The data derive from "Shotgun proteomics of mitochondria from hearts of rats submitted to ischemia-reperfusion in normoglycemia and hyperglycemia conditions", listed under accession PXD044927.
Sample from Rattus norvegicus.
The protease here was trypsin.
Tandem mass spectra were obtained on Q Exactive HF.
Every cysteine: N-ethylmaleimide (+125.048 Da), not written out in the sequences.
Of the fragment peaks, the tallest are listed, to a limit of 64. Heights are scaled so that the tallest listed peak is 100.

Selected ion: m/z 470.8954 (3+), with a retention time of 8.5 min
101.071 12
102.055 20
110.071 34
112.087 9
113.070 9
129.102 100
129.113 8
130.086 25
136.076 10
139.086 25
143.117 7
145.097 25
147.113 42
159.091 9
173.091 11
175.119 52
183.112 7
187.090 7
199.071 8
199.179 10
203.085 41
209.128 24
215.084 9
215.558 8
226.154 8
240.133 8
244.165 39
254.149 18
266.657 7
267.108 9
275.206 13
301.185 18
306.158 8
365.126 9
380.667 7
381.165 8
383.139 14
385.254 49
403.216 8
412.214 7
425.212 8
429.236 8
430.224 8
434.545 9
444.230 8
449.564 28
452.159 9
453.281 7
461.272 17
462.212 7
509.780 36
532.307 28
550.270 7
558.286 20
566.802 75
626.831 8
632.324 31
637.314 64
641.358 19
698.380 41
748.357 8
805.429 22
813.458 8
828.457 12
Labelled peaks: {"175.119": "y1 +R", "385.254": "y3 +PL", "805.429": "y7", "403.216": "y7(2+)", "509.780": "y9(2+) +GR", "566.802": "y10(2+) +N", "632.324": "y11(2+) +M", "380.667": "b7(2+)", "558.286": "y10-NH3(2+)", "215.084": "b2-CH4SO", "365.126": "a3", "449.564": "p-CH4SO(3+)", "102.055": "imm(E)", "110.071": "imm(H)", "112.087": "imm(R-NH3)", "129.113": "imm(R)"}
Likeliest peptide: M[Oxidation]MNGRPGHEPLR
Confidence: 0.95
Formula: C57H95N21O17S2
Calculated monoisotopic mass: 1409.6656 Da
Share of listed intensity explained: 34%
Source protein: NADH dehydrogenase [ubiquinone] 1 subunit C2 (Ndufc2, A6I691)
Position in protein: 1-12
Organism: Rattus norvegicus
Neutral mass: 1409.664 Da
Probable second peptide in the scan: ILREEGPK, charge 2, m/z 471.27; its peaks: y1 147.113, y2 244.165, y3 301.185, b5 641.358, b6 698.380, y7 828.457